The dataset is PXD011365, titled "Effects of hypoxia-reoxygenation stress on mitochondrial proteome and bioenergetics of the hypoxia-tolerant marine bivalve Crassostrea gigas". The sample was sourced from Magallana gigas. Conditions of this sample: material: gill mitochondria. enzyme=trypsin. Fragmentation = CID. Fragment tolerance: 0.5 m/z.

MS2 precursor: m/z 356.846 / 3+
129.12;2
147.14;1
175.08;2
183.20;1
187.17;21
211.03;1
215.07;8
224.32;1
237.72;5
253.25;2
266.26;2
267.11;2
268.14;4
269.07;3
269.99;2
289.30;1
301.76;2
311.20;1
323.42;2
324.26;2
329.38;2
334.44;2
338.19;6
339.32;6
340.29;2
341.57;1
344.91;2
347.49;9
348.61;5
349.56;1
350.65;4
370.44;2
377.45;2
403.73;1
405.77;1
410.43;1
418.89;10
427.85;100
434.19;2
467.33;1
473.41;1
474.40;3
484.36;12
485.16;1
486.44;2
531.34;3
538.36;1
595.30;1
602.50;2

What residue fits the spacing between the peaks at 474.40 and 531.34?
A gap of 56.94 fits glycine (G), residue mass 57.02.

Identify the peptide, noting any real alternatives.
TIDHAGPMAR 0.99

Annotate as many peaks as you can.
a2 (187.17); b2 (215.07); y4^2 (237.72); y8-H2O^2 (418.89); y8^2 (427.85); y4 (474.40); y9^2 (484.36); y5 (531.34); y6 (602.50)